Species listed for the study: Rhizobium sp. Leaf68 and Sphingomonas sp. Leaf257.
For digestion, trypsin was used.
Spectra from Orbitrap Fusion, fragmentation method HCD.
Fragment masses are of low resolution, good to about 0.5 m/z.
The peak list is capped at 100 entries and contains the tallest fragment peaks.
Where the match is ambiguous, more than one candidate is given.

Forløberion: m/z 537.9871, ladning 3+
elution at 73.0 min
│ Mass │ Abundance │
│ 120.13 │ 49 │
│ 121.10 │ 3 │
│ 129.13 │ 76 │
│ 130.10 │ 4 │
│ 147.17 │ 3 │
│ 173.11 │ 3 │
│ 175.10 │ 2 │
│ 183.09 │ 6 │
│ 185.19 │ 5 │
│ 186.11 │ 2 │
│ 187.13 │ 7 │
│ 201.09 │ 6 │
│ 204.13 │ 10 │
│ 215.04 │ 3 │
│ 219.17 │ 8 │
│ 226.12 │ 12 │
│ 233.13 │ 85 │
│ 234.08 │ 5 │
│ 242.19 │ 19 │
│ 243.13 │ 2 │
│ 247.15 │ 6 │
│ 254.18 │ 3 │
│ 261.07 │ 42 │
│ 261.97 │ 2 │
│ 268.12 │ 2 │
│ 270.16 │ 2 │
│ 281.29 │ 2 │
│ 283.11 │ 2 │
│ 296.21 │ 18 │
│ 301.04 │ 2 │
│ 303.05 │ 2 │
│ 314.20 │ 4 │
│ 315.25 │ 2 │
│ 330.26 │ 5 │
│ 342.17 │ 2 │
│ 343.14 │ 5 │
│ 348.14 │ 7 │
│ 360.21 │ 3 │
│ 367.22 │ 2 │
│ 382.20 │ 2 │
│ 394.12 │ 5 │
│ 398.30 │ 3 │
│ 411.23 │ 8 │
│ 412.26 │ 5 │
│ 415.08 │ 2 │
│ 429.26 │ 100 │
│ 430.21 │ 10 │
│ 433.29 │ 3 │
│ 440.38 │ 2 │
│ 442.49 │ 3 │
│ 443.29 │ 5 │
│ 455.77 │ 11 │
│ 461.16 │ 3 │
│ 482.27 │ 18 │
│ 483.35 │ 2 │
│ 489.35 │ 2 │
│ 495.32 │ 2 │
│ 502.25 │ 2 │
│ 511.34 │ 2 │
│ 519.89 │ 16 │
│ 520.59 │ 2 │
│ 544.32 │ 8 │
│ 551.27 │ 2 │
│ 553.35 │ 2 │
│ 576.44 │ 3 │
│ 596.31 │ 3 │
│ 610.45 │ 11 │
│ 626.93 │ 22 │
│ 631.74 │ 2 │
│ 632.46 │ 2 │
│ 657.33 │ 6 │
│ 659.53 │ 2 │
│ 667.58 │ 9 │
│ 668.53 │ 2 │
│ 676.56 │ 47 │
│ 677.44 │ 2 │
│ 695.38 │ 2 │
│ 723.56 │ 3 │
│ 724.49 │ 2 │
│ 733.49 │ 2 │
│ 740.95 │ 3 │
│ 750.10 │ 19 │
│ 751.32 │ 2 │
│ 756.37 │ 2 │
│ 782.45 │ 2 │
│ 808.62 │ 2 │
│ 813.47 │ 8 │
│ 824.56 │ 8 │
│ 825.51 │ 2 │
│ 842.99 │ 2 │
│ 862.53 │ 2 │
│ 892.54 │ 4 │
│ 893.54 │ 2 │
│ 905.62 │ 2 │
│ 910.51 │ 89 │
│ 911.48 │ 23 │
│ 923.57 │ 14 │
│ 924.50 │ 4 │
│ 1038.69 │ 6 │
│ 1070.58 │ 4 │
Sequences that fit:
#1 IFVTLKPGVLDPQGK - confident
Chemical formula: C76H126N18O20; Error: -0.1 ppm; Intensity explained: 70%; Precursor neutral mass: 1610.939 Da
Identified fragments:
m/z 429.26: y4+
m/z 910.51: y9+
m/z 233.13: a2+
m/z 129.13: y1-H2O+
m/z 120.13: F immonium
m/z 676.56: y13++
m/z 261.07: b2+
m/z 911.48: y9+ isotope
m/z 626.93: y12++
m/z 750.10: y14++
m/z 519.89: y10++
m/z 455.77: y9++
m/z 204.13: y2+
m/z 430.21: y4+ isotope
m/z 667.58: y13-H2O++
m/z 813.47: y8+
m/z 544.32: y5+
m/z 411.23: y4-H2O+
m/z 187.13: y2-NH3+
m/z 1038.69: y10+
m/z 657.33: y6+
m/z 443.29: b4-H2O+
m/z 892.54: y9-H2O+
m/z 314.20: y3-H2O+
m/z 147.17: y1+
m/z 576.44: y11++
m/z 360.21: b3+
m/z 893.54: y9-H2O+ isotope